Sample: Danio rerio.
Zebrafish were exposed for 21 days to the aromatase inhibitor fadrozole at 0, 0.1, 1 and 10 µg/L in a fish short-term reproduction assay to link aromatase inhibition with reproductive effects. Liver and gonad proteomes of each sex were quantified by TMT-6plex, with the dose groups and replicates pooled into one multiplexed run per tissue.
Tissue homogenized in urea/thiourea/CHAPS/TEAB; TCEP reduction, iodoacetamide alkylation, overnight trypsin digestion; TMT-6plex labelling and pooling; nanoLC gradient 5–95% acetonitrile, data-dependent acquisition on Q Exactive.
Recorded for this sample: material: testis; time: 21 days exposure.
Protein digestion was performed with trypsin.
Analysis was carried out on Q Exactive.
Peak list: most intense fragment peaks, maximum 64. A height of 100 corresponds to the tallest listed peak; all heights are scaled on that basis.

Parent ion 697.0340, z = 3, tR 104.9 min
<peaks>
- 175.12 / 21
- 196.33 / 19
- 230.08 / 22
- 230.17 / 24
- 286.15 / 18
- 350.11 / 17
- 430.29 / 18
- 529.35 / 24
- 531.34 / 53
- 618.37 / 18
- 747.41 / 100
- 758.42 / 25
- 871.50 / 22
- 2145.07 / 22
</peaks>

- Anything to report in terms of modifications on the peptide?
  Yes, namely a TMT 6/10/11-plex tag on the N-terminus.

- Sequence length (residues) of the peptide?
  It has 16 residues.

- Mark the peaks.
  175.12 (y1); 230.08 (ND internal); 230.17 (tag ion); 286.15 (y2-NH3); 430.29 (b2); 529.35 (y4); 531.34 (b3); 618.37 (b4); 747.41 (b5); 758.42 (y6); 871.50 (y7)

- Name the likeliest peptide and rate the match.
  [+229.1629]-SITSELNDELNDLIQR [0.99]

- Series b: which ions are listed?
  b2, b3, b4 and b5.

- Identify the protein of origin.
  Pericentriolar material 1 protein isoform X1 (pcm1, A0AC58GAP5), residues 387 to 402.